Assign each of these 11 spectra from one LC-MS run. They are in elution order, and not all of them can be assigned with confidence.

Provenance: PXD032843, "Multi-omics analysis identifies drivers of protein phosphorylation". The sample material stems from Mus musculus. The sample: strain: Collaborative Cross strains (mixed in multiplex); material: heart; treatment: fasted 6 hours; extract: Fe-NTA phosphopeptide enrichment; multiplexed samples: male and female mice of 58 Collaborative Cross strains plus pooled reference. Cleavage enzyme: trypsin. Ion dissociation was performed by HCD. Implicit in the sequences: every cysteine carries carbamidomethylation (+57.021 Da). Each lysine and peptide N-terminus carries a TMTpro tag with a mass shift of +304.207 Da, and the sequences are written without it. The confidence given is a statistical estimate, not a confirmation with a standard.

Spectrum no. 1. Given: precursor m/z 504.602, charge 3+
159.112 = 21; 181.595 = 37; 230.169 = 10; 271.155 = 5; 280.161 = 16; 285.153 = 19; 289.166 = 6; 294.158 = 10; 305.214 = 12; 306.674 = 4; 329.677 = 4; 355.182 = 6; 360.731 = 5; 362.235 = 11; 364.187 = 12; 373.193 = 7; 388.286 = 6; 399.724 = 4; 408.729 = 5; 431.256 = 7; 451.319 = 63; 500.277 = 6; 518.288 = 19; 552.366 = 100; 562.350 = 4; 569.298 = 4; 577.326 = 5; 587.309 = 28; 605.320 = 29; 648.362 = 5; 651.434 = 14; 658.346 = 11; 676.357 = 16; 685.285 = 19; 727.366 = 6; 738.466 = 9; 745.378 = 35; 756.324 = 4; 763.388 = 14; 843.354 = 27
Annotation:
- y1, 451.319
- y2, 552.366
- y3, 651.434
- y4, 738.466
- b1, 362.235
- y4-18^2, 360.731
- b2-98, 431.256
- b3-98, 518.288
- b4-98, 605.320
- b4-18, 685.285
- b5-98, 676.357
- b5-18, 756.324
- b6-98, 763.388
- b6-18, 843.354
- whole tag, 305.214
Hits:
* GS[Phospho]SSASVTK, very likely
* GSS[Phospho]SASVTK, long shot
Positional isomers that this scan does not fully resolve.
Order not fixed by the main ion series: S2-A5

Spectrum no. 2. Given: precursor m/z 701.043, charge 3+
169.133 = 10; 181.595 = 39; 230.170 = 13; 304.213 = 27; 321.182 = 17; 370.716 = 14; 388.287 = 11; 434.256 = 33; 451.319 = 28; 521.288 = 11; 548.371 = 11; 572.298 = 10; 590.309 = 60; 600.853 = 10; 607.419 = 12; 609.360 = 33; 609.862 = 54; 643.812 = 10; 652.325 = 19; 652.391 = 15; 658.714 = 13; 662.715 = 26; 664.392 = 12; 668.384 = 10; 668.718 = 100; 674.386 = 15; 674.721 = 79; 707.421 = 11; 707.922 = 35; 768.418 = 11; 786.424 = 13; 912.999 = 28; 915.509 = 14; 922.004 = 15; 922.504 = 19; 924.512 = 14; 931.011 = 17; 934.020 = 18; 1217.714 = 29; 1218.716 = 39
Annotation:
- y1, 451.319
- y2, 607.419
- y2^2, 304.213
- y8, 1217.714
- y8^2, 609.360
- y10^2, 707.421
- b1, 434.256
- b2, 521.288
- y8-17^2, 600.853
- b3-98, 590.309
- b5-98, 786.424
- parent-98^3, 668.384
- y8+i, 1218.716
Hits:
* ESS[Phospho]PVPSPTLDRK, near certain
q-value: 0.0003; Protein: Spectrin beta chain, non-erythrocytic 1 (Sptbn1, Q62261); Order not fixed by the main ion series: P4-V5, P6-D11

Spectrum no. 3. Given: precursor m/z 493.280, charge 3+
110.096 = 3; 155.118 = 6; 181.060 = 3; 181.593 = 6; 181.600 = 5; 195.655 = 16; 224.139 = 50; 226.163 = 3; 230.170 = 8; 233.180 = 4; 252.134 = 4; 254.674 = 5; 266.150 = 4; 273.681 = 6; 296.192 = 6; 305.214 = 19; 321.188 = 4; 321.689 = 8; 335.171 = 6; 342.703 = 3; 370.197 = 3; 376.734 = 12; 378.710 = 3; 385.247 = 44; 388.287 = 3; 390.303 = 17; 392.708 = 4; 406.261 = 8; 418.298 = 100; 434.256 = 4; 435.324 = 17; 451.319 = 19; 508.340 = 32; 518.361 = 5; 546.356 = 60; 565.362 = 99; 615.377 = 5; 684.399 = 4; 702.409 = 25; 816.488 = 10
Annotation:
- y1, 451.319
- y1^2, 226.163
- y2, 508.340
- y2^2, 254.674
- y3, 565.362
- b1, 418.298
- b2, 546.356
- b3-98, 615.377
- b4-98, 702.409
- a1, 390.303
- a2, 518.361
- whole tag, 305.214
Hits:
* IQS[Phospho]SLGGK, toss-up
* IQSS[Phospho]LGGK, toss-up
Positional isomers that this scan does not fully resolve.
Protein: Long-chain-fatty-acid--CoA ligase 1 (Acsl1, P41216)

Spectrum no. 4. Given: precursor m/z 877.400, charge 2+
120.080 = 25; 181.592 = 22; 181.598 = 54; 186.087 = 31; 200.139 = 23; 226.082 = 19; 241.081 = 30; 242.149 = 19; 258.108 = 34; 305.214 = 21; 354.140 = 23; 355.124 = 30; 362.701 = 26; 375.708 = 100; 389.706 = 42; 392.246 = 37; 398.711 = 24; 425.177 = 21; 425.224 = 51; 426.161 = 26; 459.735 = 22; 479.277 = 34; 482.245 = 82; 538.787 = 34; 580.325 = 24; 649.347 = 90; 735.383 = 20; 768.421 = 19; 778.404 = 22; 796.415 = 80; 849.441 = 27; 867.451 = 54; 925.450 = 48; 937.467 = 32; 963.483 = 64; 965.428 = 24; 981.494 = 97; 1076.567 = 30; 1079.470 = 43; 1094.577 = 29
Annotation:
- b1, 392.246
- b2, 479.277
- b3, 580.325
- b6, 965.428
- b7, 1079.470
- b4-98, 649.347
- b5-98, 796.415
- b6-98, 867.451
- b7-98, 981.494
- b8-98, 1094.577
- imm. F, 120.080
- whole tag, 305.214
Hits:
* SSTS[Phospho]FANIQENAT, near certain
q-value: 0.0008; Protein: Osteopetrosis-associated transmembrane protein 1 (Ostm1, Q8BGT0); Order not fixed by the main ion series: S4-A6, I8-T13

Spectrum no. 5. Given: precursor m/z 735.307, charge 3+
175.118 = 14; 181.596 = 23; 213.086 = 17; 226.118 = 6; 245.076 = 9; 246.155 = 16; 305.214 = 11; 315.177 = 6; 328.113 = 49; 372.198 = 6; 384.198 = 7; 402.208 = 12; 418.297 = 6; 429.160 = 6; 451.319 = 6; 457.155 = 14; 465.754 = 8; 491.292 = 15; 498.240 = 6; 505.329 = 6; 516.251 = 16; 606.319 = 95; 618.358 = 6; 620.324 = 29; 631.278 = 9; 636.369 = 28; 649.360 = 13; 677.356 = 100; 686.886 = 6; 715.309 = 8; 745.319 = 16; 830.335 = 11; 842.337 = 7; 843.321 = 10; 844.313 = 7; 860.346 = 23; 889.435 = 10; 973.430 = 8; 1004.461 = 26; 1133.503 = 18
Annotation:
- y1, 175.118
- y2, 246.155
- b1, 491.292
- b2, 606.319
- b3, 677.356
- b5, 889.435
- b6, 1004.461
- b7, 1133.503
- y3-98, 315.177
- y4-98, 402.208
- y5-98, 516.251
- y6-98, 631.278
- y7-98, 745.319
- y8-98, 860.346
- y9-98, 973.430
- a3, 649.360
- internal PD, 213.086
- internal DE, 245.076
- internal PDD, 328.113
- internal PDDE, 457.155
- whole tag, 305.214
Hits:
* WDAPDDELDNDNSS[Phospho]AR, very likely
* WDAPDDELDNDNS[Phospho]SAR, long shot
Positional isomers that this scan does not fully resolve.
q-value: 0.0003; Protein: Spectrin beta chain, erythrocytic (Sptb, P15508); Order not fixed by the main ion series: P4-D5, L8-S14

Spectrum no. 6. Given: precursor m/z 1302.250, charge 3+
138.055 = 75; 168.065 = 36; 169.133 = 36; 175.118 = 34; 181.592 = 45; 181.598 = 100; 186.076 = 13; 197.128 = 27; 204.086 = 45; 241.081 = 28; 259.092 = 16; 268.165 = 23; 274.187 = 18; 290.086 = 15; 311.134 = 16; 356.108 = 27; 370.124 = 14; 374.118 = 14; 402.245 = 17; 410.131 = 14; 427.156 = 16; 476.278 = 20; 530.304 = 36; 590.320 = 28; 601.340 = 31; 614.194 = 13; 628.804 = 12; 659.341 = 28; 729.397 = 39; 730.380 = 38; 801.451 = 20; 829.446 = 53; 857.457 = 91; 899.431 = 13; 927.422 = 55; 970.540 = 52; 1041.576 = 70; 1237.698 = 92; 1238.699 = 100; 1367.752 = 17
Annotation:
- y1, 175.118
- y2, 274.187
- y3, 402.245
- y4, 530.304
- y5, 601.340
- y6, 729.397
- y7, 857.457
- y8, 970.540
- y9, 1041.576
- y11, 1237.698
- b2, 476.278
- b3, 590.320
- b6, 927.422
- b4-98, 659.341
- b5-98, 730.380
- b6-98, 829.446
- a6, 899.431
- internal PV-28, 169.133
- internal PV, 197.128
- internal EE-18, 241.081
- internal EE, 259.092
- internal PVA, 268.165
- internal EED-18, 356.108
- internal EED, 374.118
- y11+i, 1238.699
Hits:
* GNNS[Phospho]AVGS[Phospho]NADLTIEEDEEEEPVALQQAQQVR, likely
* GNNS[Phospho]AVGSNADLT[Phospho]IEEDEEEEPVALQQAQQVR, long shot
Positional isomers that this scan does not fully resolve.
Protein: Caveolae-associated protein 2 (Cavin2, Q63918)

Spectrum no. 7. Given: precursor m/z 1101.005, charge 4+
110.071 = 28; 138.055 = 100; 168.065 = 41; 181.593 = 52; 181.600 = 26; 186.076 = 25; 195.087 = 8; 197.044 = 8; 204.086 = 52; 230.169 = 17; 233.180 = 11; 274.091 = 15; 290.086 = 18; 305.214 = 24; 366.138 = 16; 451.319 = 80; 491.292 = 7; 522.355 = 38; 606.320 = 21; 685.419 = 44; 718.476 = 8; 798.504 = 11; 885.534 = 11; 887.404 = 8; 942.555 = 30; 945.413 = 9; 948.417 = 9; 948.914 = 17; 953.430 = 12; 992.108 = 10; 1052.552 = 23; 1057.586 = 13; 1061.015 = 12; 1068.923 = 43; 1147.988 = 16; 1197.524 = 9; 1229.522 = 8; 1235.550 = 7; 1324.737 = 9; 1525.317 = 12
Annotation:
- y1, 451.319
- y2, 522.355
- y3, 685.419
- y4, 798.504
- y5, 885.534
- y6, 942.555
- y7, 1057.586
- y10, 1324.737
- b1, 491.292
- b2, 606.320
- b5-98, 953.430
- b13-98^2, 948.417
- imm. H, 110.071
- whole tag, 305.214
- b13-98^2+i, 948.914
Hits:
* WDS[Phospho]YDNFSGHREDGM[Oxidation]EEVVGHTQGPLDGSLYAK, very likely
Protein: Tensin-1 (Tns1, E9Q0S6); Order not fixed by the main ion series: S3-Q23, G24-L26

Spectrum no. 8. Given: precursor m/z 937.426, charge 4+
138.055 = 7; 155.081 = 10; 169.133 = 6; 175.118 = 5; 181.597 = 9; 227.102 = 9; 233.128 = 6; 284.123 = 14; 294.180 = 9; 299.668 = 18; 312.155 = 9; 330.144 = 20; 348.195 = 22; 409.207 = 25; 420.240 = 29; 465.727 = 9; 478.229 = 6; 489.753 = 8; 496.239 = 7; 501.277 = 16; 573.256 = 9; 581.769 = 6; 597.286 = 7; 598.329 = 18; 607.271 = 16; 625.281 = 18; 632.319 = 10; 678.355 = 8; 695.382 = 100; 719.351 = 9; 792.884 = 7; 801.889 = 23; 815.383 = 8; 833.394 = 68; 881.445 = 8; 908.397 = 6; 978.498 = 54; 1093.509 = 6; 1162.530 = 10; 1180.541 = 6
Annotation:
- y1, 175.118
- y5, 501.277
- y6, 598.329
- y6^2, 299.668
- y7, 695.382
- y7^2, 348.195
- y9, 881.445
- y10, 978.498
- y10^2, 489.753
- y16^2, 801.889
- b1, 420.240
- b3, 632.319
- b4, 719.351
- b5, 833.394
- b7, 1093.509
- b8, 1180.541
- y7-17, 678.355
- y16-18^2, 792.884
- b5-18, 815.383
- b8-18, 1162.530
- internal PG, 155.081
- internal EP, 227.102
- internal EPG, 284.123
- internal PPV, 294.180
- internal PVD, 312.155
- internal PPVD, 409.207
- internal PGEPP, 478.229
- internal PPVDS, 496.239
- internal PPVDSE, 625.281
Hits:
* DPDSNPYSLLDTS[Phospho]EPEPPVDSEPGEPPPASAR, long shot
* DPDSNPYSLLDT[Phospho]SEPEPPVDSEPGEPPPASAR, long shot
* DPDSNPYS[Phospho]LLDTSEPEPPVDSEPGEPPPASAR, long shot
* DPDSNPYSLLDTSEPEPPVDS[Phospho]EPGEPPPASAR, long shot
Positional isomers that this scan does not fully resolve.
Protein: RNA-binding protein FXR2 (Fxr2, Q9WVR4)

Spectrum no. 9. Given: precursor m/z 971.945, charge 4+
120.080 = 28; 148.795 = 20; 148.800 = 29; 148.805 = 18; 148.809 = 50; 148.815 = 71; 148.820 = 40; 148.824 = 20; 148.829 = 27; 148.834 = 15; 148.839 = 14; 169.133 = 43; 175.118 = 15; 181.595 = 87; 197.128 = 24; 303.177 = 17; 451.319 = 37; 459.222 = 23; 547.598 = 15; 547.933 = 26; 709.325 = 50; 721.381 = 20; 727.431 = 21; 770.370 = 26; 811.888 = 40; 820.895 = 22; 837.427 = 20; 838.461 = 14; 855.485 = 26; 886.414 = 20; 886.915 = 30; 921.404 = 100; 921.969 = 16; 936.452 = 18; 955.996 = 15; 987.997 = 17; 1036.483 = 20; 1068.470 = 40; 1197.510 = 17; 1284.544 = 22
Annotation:
- y1, 175.118
- y3, 303.177
- y6, 709.325
- y8, 921.404
- y9, 1068.470
- y10, 1197.510
- y11, 1284.544
- b8^2, 770.370
- b9^2, 820.895
- b10^2, 886.414
- b13^2, 1036.483
- b8-98^2, 721.381
- b9-18^2, 811.888
- b10-98^2, 837.427
- internal PVFD, 459.222
- imm. F, 120.080
- b10^2+i, 886.915
Hits:
* KGSQM[Oxidation]S[Phospho]TDTMVSNPVFDASEFPDNYEAGR, toss-up
* KGS[Phospho]QM[Oxidation]STDTMVSNPVFDASEFPDNYEAGR, long shot
* KGSQM[Oxidation]ST[Phospho]DTMVSNPVFDASEFPDNYEAGR, long shot
Positional isomers that this scan does not fully resolve.
Protein: Ral GTPase-activating protein subunit beta (Ralgapb, Q8BQZ4)

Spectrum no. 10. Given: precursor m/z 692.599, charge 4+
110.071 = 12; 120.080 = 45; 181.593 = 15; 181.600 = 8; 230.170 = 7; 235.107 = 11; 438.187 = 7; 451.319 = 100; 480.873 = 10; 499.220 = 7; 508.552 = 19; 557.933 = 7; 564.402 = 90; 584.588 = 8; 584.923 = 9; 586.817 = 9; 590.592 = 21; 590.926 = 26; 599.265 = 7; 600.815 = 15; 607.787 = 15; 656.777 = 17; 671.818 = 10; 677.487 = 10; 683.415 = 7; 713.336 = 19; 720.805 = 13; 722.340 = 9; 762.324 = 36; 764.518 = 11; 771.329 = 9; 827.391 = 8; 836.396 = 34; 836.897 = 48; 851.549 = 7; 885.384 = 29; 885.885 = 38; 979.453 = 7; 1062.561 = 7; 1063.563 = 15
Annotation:
- y1, 451.319
- y2, 564.402
- y3, 677.487
- y4, 764.518
- y5, 851.549
- b7^2, 599.265
- b8^2, 656.777
- b8^3, 438.187
- b10^2, 720.805
- b10^3, 480.873
- b11^2, 771.329
- b13^2, 885.384
- b13^3, 590.592
- b8-98^2, 607.787
- b10-98^2, 671.818
- b11-98^2, 722.340
- b11-18^2, 762.324
- b13-98^2, 836.396
- internal FS, 235.107
- imm. H, 110.071
- imm. F, 120.080
- b13^3+i, 590.926
- b13-98^2+i, 836.897
- b13^2+i, 885.885
Hits:
* RTSDS[Phospho]HEDAGTLDFSSLLK, likely
* RTS[Phospho]DSHEDAGTLDFSSLLK, long shot
* RT[Phospho]SDSHEDAGTLDFSSLLK, long shot
Positional isomers that this scan does not fully resolve.
Protein: Myosin-binding protein C, cardiac-type (Mybpc3, Q3UIK0)

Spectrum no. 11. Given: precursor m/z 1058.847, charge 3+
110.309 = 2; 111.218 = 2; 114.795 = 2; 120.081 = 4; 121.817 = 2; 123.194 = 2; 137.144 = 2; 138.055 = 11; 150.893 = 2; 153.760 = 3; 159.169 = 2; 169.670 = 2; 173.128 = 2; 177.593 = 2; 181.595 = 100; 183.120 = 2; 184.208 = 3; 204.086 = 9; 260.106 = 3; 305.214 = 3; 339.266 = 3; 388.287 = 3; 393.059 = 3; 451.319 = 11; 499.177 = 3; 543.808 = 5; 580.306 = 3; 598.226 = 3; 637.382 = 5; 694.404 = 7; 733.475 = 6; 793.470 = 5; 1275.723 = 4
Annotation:
- y1, 451.319
- y3, 637.382
- y4, 694.404
- y5, 793.470
- b4, 733.475
- whole tag, 305.214
Hits:
* TLTIS[Phospho]QCSLADDAAYQCVVGGEK, long shot
* TLTISQCS[Phospho]LADDAAYQCVVGGEK, long shot
* TLTISQCSLADDAAY[Phospho]QCVVGGEK, long shot
Positional isomers that this scan does not fully resolve.